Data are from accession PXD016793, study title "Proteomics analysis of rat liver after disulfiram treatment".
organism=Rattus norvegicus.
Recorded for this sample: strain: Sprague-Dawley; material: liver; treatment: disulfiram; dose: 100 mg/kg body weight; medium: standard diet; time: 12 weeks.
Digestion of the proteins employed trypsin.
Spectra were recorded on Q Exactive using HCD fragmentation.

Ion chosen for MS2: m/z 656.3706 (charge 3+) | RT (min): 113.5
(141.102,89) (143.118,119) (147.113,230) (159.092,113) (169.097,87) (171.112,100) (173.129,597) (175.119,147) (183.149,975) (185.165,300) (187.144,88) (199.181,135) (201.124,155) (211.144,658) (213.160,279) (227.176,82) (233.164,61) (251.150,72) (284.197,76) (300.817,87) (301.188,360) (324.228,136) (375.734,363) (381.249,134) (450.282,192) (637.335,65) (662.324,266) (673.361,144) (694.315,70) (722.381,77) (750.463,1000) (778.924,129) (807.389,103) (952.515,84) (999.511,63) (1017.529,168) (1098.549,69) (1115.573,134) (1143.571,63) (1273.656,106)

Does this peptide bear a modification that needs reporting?
None.

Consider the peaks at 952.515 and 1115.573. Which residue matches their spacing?
Difference 163.058, in line with tyrosine (Y) (residue mass 163.063).

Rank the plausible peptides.
SIPIIGLGTYSDPRPVPGK (confidence 0.99)

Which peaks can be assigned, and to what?
IG-CO internal	143.12
y1+	147.11
IG internal	171.11
a2+	173.13
IP-CO internal	183.15
II-CO internal	199.18
b2+	201.12
IP internal	211.14
II internal	227.18
IIG internal	284.20
y3+	301.19
IPI internal	324.23
y7++	375.73
PIIG internal	381.25
PRPV internal	450.28
y12++	637.34
y14++	722.38
y7+	750.46
y15++	778.92
y9+	952.52
y10-NH3+	1098.55
y10+	1115.57
y12+	1273.66